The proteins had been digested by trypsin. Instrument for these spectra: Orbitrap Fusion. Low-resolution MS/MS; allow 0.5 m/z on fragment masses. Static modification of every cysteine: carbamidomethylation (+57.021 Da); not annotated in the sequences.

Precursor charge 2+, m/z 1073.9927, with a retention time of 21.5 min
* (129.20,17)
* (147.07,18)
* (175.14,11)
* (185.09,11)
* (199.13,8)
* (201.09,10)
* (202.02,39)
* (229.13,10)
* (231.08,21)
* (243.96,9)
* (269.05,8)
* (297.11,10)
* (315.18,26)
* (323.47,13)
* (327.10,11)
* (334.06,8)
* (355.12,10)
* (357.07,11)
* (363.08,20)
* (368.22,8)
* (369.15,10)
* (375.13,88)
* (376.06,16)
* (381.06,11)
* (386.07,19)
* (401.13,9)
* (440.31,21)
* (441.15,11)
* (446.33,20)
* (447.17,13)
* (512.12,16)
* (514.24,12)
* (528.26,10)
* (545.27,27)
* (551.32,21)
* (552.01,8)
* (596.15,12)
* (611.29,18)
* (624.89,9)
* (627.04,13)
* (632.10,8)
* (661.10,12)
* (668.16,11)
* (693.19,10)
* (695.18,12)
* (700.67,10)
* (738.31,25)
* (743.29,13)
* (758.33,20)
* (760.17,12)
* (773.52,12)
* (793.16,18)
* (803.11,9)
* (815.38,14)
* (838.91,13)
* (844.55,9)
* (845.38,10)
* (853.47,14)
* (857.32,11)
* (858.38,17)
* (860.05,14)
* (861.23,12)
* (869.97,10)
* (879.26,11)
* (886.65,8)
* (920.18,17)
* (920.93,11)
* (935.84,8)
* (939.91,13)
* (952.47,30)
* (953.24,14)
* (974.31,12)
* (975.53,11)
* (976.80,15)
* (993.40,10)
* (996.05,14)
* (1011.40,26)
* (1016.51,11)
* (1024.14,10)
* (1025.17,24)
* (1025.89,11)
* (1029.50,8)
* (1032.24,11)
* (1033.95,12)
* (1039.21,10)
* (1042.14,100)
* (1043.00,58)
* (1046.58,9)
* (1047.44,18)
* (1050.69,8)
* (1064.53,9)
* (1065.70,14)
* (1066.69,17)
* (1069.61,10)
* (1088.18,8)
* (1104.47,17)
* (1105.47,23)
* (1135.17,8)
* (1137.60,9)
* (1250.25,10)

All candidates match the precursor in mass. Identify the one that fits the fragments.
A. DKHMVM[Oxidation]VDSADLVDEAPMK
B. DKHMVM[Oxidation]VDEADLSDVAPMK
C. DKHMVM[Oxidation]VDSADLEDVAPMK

Chosen: B (DKHMVM[Oxidation]VDEADLSDVAPMK). Per candidate, the matched b and y ions number 15 for A, 20 for B and 16 for C.

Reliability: highly likely
Other candidates: DKHM[Oxidation]VMVDEADLSDVAPMK, less likely
Peak assignments (first sequence): 375.13 (y3) | 952.47 (y17++) | 545.27 (y5) | 446.33 (y4) | 758.33 (b6) | 363.08 (b3-H2O) | 147.07 (y1) | 611.29 (b5) | 376.06 (y3 isotope) | 512.12 (b4) | 1016.51 (y18++) | 857.32 (b7) | 381.06 (b3) | 528.26 (y5-NH3) | 1046.58 (y10) | 1029.50 (y10-NH3) | 935.84 (b17++)